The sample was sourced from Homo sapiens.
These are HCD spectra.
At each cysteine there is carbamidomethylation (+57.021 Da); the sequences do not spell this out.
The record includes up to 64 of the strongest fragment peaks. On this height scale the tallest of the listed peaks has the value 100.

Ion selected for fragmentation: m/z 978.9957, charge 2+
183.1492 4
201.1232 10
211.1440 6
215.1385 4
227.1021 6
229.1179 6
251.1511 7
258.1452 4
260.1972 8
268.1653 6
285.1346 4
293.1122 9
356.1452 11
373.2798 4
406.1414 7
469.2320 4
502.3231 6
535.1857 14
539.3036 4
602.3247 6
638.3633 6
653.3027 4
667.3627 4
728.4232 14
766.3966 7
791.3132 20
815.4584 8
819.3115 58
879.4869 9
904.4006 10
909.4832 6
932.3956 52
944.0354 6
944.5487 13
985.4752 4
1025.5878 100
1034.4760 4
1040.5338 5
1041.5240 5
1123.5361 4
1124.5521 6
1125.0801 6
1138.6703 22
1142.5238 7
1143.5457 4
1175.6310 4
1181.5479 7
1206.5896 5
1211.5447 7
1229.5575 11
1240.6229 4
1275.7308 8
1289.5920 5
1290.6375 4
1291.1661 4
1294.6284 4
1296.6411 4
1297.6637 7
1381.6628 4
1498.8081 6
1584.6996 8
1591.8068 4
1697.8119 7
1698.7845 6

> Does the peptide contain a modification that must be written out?
Yes, it is modified: cyclisation to pyroglutamate on the N-terminus.

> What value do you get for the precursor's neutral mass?
Result 1955.977 Da; calc: (m/z − 1.00728) × 2.

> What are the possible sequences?
(-17.03)-QMYEFHLPLSPEELLK (high, 99%)

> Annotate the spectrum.
1025.5878 -> y9, 819.3115 -> b6, 932.3956 -> b7, 1138.6703 -> y10, 791.3132 -> a6, 535.1857 -> b4, 728.4232 -> y6, 356.1452 -> int(PEE), 1229.5575 -> b10, 904.4006 -> a7, 201.1232 -> int(LS), 293.1122 -> int(YE), 260.1972 -> y2, 1275.7308 -> y11, 1584.6996 -> b13, 815.4584 -> y7, 406.1414 -> b3, 251.1511 -> int(HL), 1211.5447 -> b10-H2O, 1142.5238 -> b9, 227.1021 -> int(PE), 502.3231 -> y4, 211.1440 -> int(LP), 638.3633 -> y11++, 469.2320 -> int(PEEL), 183.1492 -> int(LP-CO), 285.1346 -> int(FH), 373.2798 -> y3

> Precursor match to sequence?
m/z (calc) = 978.9924; error = +3.4 ppm.

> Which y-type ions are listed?
y2, y3, y4, y6, y7, y9, y10 and y11.